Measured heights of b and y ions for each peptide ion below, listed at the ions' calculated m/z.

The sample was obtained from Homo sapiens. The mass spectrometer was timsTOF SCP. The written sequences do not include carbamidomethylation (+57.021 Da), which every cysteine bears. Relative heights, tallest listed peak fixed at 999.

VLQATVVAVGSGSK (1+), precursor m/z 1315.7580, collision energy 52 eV
341.22 546 b3
435.22 490 y5
534.29 666 y6
605.33 999 y7
612.37 684 b6
711.44 324 b7
782.48 583 b8
881.55 833 b9
904.51 481 y10
938.57 361 b10
975.55 870 y11
1025.60 564 b11
1169.65 712 b13

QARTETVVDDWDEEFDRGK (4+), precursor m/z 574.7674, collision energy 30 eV
457.25 471 b4
475.26 833 y4
498.23 396 y8^2+
586.29 436 b5
591.26 454 y9^2+
622.33 327 y5
648.78 763 y10^2+
687.34 678 b6
706.29 999 y11^2+
751.37 408 y6
755.83 861 y12^2+
786.41 344 b7
805.36 574 y13^2+
880.42 138 y7
885.48 459 b8
995.44 539 y8
1115.53 270 b10
1181.52 333 y9

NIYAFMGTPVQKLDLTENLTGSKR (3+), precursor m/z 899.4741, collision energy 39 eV
391.20 666 b3
447.27 70 y4
462.23 519 b4
609.30 441 b5
617.33 170 y11^2+
740.34 743 b6
797.37 689 b7
898.41 589 b8
900.00 743 y16^2+
950.53 619 y17^2+
979.04 991 y18^2+
1044.56 604 y19^2+
1118.09 999 y20^2+
1118.62 201 y10
1154.09 960 b21^2+
1235.14 472 y22^2+

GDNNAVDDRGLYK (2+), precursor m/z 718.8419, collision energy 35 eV
287.10 530 b3
310.18 592 y2
401.14 524 b4
423.26 234 y3
472.18 814 b5
480.28 358 y4
636.38 345 y5
686.27 432 b7
751.41 413 y6
801.30 370 b8
866.44 999 y7
957.40 358 b9
965.51 327 y8
1127.51 327 b11

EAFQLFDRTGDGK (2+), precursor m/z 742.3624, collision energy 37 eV
319.16 216 y3
348.16 270 b3
376.18 538 y4
476.21 198 b4
477.23 400 y5
589.30 642 b5
633.33 826 y6
736.37 159 b6
748.36 588 y7
851.39 368 b7
895.43 999 y8
1007.49 216 b8
1008.51 202 y9
1108.54 343 b9
1136.57 141 y10
1165.56 245 b10
1280.59 252 b11
1283.64 206 y11
1354.68 32 y12

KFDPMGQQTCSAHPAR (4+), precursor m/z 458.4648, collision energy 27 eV
343.21 866 y3
391.20 500 b3
450.21 999 y8^2+
480.27 533 y4
488.25 988 b4
551.30 305 y5
597.26 355 b10^2+
606.78 572 y11^2+
619.29 577 b5
638.34 405 y6
676.31 372 b6
778.34 389 y14^2+
798.37 472 y7
804.37 400 b7
899.42 55 y8

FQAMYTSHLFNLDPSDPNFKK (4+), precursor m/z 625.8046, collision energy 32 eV
276.13 429 b2
317.19 646 y5^2+
347.17 722 b3
422.28 402 y3
466.75 668 y8^2+
478.21 950 b4
536.32 179 y4
613.79 690 b10^2+
633.37 999 y5
727.35 516 b12^2+
748.40 353 y6
835.43 369 y7
836.43 445 y14^2+
879.94 271 y15^2+
930.47 483 y16^2+
932.48 342 y8
966.41 255 b8
1047.51 174 y9
1340.61 326 b11

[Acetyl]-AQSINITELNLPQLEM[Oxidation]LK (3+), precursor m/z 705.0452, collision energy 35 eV
329.15 919 b3
407.23 807 y3
556.27 999 b5
669.36 848 b6
874.47 585 y7

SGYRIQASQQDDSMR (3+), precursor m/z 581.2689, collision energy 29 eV
353.19 676 b6^2+
432.22 802 b8^2+
464.23 500 b4
508.22 802 y4
519.22 633 y9^2+
577.31 506 b5
623.25 506 y5
705.37 999 b6
717.84 774 y12^2+
751.30 577 y6
776.40 535 b7
863.44 394 b8
879.36 598 y7
966.39 197 y8

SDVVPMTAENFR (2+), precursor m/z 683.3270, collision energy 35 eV
302.13 999 b3
401.20 708 b4
436.23 780 y3
498.26 438 b5
565.27 302 y4
636.31 243 y5
730.34 438 b7
737.36 553 y6
868.40 633 y7
965.45 776 y8
1064.52 219 y9

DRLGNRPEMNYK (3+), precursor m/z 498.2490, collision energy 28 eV
310.18 771 y2
356.70 759 b6^2+
391.18 778 y6^2+
405.22 57 b7^2+
469.74 929 b8^2+
535.26 133 b9^2+
555.26 405 y4
556.28 734 b5
592.29 999 b10^2+
611.31 569 y10^2+
673.82 854 b11^2+
684.30 278 y5
781.35 120 y6

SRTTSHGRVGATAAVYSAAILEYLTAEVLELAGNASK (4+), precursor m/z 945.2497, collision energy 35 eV
305.18 742 y3
419.22 426 y4
476.25 514 y5
547.28 595 y6
660.37 566 y7
708.39 889 y14^2+
789.41 632 y8
854.44 235 y16^2+
902.49 610 y9
922.97 999 b19^2+
1001.56 404 y10
1130.61 433 y11
1201.64 492 y12

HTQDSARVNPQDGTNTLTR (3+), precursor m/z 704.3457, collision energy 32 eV
448.22 764 b8^2+
482.20 573 b4
705.39 547 y6
877.44 799 y8
936.96 999 y17^2+
987.49 487 y18^2+
1009.48 87 b9

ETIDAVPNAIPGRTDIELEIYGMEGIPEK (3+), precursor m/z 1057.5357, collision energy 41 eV
373.21 433 y3
459.21 461 b4
530.25 621 b5
629.31 500 b6
672.36 377 y6
726.37 261 b7
754.37 999 y13^2+
860.42 339 y8
997.00 111 y17^2+
1023.48 400 y9
1024.53 255 b10
1074.04 611 y19^2+
1136.57 383 y10
1271.65 278 y23^2+